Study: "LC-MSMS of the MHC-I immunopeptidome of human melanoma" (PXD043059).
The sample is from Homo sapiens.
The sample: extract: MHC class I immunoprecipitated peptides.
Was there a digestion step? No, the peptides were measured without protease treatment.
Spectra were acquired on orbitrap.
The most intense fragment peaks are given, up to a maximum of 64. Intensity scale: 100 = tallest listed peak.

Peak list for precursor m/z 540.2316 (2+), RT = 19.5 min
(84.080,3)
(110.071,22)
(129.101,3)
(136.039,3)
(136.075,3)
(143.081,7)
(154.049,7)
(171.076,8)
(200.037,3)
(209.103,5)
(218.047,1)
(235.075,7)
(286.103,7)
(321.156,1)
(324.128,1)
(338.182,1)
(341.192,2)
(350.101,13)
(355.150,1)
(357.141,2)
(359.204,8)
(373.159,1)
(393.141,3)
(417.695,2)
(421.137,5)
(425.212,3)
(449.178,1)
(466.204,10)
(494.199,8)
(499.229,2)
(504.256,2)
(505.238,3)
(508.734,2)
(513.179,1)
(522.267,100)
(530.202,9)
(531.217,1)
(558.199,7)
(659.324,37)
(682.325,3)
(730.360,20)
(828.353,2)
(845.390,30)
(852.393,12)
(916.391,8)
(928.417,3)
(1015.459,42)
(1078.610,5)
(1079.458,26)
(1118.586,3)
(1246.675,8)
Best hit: SM[Oxidation]DAHPSRY (very strong, 99%)
PTMs: oxidation on M2
Formula: C44H66N14O16S
Monoisotopic mass: 1078.4502 Da
Error: -1.4 ppm
Matched intensity: 70%
Bond coverage: 6 of 8
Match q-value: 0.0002
Residues the ladder does not order: S1-M2, R8-Y9
Marked peaks: y2 +RY (338.182), y3 +S (425.212), y4 +P (522.267), y5 +H (659.324), y6 +A (730.360), y7 +D (845.390), b2 +SM[Oxidation] (235.075), b3 +D (350.101), b4 +A (421.137), b5 +H (558.199), y2-NH3 (321.156), y4-H2O (504.256), y4-NH3 (505.238), b2-CH4SO (171.076), b3-CH4SO (286.103), b4-CH4SO (357.141), b5-CH4SO (494.199), a4 (393.141), a5 (530.202), parent (1079.458), AH internal (209.103), DAH internal (324.128), PSR internal (341.192), Imm-H (110.071), Imm-Y (136.075)